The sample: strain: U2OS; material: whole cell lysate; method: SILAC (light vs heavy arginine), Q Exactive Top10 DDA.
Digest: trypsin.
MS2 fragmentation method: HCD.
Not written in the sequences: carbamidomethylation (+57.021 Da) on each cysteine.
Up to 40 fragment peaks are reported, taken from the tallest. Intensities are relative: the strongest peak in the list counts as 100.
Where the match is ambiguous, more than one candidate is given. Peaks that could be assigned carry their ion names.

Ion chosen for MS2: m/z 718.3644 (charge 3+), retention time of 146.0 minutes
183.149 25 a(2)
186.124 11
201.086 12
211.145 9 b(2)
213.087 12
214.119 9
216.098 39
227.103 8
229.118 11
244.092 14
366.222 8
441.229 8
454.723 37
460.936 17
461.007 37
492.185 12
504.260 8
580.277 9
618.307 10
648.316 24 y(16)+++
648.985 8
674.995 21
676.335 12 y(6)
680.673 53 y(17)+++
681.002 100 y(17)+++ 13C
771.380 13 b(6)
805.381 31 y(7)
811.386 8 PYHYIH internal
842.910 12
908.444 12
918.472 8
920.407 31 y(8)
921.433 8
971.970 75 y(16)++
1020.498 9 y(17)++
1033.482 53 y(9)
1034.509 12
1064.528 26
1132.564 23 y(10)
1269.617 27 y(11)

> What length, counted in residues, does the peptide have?
It has 18 residues.

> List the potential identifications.
1. IPPYHYIHVLDQ[Deamidated]NSNVSR, probability 0.95